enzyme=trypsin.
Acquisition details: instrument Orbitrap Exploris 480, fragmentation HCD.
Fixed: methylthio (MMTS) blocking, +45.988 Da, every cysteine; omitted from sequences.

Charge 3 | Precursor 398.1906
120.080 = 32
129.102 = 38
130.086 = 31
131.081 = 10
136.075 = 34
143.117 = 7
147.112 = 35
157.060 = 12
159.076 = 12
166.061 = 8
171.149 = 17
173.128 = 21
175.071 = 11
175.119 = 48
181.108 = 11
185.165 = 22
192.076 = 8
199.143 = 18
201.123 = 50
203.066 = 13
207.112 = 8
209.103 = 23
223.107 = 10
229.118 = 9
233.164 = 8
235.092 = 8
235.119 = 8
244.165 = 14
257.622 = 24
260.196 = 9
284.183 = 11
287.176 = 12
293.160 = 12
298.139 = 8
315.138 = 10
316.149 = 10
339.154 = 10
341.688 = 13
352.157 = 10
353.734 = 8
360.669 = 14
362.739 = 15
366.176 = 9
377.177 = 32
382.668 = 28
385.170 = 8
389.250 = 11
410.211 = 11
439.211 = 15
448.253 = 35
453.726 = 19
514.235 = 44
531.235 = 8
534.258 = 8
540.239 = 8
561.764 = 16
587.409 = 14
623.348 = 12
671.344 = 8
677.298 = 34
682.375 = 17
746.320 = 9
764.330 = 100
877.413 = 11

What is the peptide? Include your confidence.
- LSDISYHSDR | 99%

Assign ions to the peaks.
136.075 imm Y, 173.128 a2, 175.071 int SD-CO, 175.119 y1, 201.123 b2, 203.066 int SD, 229.118 int DI, 257.622 y4^2, 298.139 b3-H2O, 316.149 b3, 339.154 y5^2, 377.177 y3, 382.668 y6^2, 439.211 y7^2, 514.235 y4, 531.235 y9-H2O^2, 540.239 y9^2, 677.298 y5, 746.320 y6-H2O, 764.330 y6, 877.413 y7

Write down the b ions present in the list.
b2 and b3.

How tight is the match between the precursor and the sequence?
The calculated value is m/z 398.1913, and the resulting error is -1.7 ppm.